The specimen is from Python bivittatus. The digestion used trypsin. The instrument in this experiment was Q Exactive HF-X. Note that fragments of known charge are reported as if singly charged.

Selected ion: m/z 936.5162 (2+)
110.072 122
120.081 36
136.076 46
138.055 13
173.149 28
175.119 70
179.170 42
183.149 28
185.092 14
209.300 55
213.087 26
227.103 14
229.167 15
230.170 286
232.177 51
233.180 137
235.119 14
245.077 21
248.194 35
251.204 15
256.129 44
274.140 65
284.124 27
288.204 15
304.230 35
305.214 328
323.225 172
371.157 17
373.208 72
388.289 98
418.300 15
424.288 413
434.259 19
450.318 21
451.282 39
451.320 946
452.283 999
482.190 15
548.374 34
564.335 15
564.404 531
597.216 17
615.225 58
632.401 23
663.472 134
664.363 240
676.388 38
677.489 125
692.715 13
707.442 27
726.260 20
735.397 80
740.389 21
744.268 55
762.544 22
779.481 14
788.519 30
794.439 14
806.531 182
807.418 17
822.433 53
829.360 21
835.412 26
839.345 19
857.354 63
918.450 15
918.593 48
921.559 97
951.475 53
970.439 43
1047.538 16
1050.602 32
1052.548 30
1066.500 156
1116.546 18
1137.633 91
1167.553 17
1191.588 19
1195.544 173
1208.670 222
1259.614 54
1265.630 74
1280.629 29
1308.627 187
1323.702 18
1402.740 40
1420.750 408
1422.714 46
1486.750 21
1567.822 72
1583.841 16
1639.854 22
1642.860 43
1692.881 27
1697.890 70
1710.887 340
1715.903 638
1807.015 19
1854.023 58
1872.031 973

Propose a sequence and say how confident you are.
{"[TMTpro]-FPDASEDELLK[TMTpro]": "99%"}

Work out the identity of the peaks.
ion	m/z
Imm-F	120.081
internal-PD-CO	185.092
internal-PD	213.087
internal-ED	245.077
internal-PDA	284.124
whole tag	305.214
internal-PDAS	371.157
a1	424.288
y1	451.320
b1	452.283
y2	564.404
internal-PDASED	615.225
b3	664.363
y3	677.489
b4	735.397
y4-H2O	788.519
a5	794.439
y4	806.531
b5	822.433
y5	921.559
b6	951.475
y6	1050.602
b7	1066.500
y7	1137.633
a8	1167.553
b8	1195.544
y8	1208.670
a9	1280.629
b9	1308.627
y9	1323.702
y10-H2O	1402.740
y10	1420.750
prec	1872.031

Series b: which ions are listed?
b1, b3, b4, b5, b6, b7, b8 and b9.

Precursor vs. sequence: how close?
Error +0.3 ppm vs. calculated m/z 936.5159.

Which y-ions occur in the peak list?
y1, y2, y3, y4, y5, y6, y7, y8, y9 and y10.